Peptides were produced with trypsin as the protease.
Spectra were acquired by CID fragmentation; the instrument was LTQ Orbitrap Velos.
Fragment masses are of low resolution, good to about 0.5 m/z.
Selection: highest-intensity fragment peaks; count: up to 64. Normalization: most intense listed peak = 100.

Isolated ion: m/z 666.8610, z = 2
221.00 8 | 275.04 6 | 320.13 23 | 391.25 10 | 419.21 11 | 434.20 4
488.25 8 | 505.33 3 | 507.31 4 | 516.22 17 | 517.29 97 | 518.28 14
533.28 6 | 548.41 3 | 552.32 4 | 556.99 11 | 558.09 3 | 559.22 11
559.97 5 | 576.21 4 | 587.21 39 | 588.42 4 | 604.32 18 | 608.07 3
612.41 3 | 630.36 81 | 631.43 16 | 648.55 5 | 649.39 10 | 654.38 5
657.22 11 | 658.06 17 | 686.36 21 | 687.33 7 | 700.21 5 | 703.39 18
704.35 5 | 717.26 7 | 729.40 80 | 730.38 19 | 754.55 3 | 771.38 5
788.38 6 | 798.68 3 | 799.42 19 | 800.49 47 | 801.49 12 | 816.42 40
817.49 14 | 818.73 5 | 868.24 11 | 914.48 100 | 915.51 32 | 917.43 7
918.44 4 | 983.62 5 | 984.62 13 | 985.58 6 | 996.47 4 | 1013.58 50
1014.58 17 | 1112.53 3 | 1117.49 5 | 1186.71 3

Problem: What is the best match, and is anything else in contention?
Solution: YGVVNAVLPSGEK [99%]

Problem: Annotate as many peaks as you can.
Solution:
m/z 221.00: b2
m/z 320.13: b3
m/z 391.25: a4
m/z 419.21: b4
m/z 505.33: a5
m/z 507.31: y10^2
m/z 516.22: b5-NH3
m/z 517.29: y5
m/z 518.28: y5 iso1
m/z 533.28: b5
m/z 556.99: y11^2
m/z 604.32: b6
m/z 612.41: y6-H2O
m/z 630.36: y6
m/z 631.43: y6 iso1
m/z 658.06: parent-H2O^2
m/z 686.36: b7-NH3
m/z 687.33: b7-NH3 iso1
m/z 703.39: b7
m/z 704.35: b7 iso1
m/z 729.40: y7
m/z 730.38: y7 iso1
m/z 799.42: b8-NH3
m/z 800.49: y8
m/z 801.49: y8 iso1
m/z 816.42: b8
m/z 817.49: b8 iso1
m/z 914.48: y9
m/z 915.51: y9 iso1
m/z 983.62: b10-NH3
m/z 996.47: y10-NH3
m/z 1013.58: y10
m/z 1014.58: y10 iso1
m/z 1112.53: y11
m/z 1186.71: b12

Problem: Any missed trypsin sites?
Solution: None present.

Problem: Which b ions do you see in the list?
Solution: b2, b3, b4, b5, b6, b7, b8 and b12.